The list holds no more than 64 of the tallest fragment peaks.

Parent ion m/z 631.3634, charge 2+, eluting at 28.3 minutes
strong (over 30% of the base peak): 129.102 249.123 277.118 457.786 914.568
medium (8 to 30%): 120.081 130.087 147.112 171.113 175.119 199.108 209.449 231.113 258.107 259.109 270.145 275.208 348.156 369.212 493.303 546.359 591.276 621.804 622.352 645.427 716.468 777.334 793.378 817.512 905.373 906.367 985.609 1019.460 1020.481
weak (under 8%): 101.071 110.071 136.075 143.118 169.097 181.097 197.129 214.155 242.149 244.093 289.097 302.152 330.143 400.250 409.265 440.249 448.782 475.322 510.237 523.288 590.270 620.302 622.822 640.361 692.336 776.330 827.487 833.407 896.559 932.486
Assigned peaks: 147.11: y1 | 275.21: y2 | 475.32: y4 | 546.36: y5 | 645.43: y6 | 716.47: y7 | 817.51: y8 | 409.27: y8^2 | 914.57: y9 | 457.79: y9^2 | 985.61: y10 | 493.30: y10^2 | 277.12: b2 | 348.16: b3 | 129.10: y1-H2O | 130.09: y1-NH3 | 400.25: y8-H2O^2 | 896.56: y9-H2O | 448.78: y9-H2O^2 | 259.11: b2-H2O | 330.14: b3-H2O | 249.12: a2 | 622.35: parent-H2O^2 | 143.12: internal AV-CO | 169.10: internal AP | 171.11: internal AV | 181.10: internal PT-H2O | 199.11: internal PT | 242.15: internal AVA | 270.15: internal APT | 369.21: internal PTAV | 440.25: internal PTAVA | 120.08: imm(F)
Best candidate: EFAPTAVATVKK (99%)
Mods: none | Theoretical neutral mass: 1260.7078 Da | Intensity explained: 73% | Bond coverage: 9 of 11 | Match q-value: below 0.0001 | Protein match: Phosphoglycerate kinase (pgk, A0AB73FTK0) | Location: 274-285 | Precursor neutral mass: 1260.712 Da | Residues whose order the peaks leave open: E1-F2, T9-V10

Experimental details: The sample originates from Burkholderia sp. H5.7(2011). Sample conditions: strain: SRS-46; genome: SAMN08567954; material: cells; treatment: uranyl nitrate; dose: 1000 µM uranium; time: 1 day; medium: 4 M medium with 0.04% yeast extract. The peptides come from proteins digested with trypsin. The spectra were recorded on Q Exactive.